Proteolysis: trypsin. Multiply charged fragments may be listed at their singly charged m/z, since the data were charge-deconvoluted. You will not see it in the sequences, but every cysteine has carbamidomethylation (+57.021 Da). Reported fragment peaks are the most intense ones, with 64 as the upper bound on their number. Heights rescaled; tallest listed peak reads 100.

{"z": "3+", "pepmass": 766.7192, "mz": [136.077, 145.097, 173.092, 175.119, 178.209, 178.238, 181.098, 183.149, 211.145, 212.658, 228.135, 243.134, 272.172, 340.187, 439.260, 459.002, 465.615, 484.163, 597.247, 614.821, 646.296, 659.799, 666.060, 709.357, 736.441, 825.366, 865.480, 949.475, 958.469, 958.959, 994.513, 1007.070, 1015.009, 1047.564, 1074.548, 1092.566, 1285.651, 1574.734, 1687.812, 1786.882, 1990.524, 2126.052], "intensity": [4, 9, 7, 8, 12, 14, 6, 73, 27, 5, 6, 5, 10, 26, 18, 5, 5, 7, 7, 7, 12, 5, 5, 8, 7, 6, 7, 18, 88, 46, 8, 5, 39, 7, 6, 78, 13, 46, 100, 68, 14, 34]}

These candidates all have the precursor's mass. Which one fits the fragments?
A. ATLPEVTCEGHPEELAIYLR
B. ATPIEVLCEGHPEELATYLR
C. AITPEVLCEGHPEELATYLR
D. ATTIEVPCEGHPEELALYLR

B, that is, ATPIEVLCEGHPEELATYLR. b and y ions matched: 7 for A, 13 for B, 10 for C and 4 for D.

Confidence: very high, 99%
Assigned peaks: 1687.812 y14, 958.469 y16^2, 183.149 PI-CO internal, 1786.882 y15, 1574.734 y13, 1015.009 y17^2, 2126.052 y18, 211.145 PI internal, 340.187 PIE internal, 949.475 y16-H2O^2, 1285.651 y11, 145.097 a2, 709.357 y18^3, 175.119 y1, 994.513 y8, 865.480 y7, 173.092 b2, 614.821 y10^2, 736.441 y6, 484.163 CEGH internal, 1074.548 y9-NH3, 243.134 IE internal, 136.077 imm Y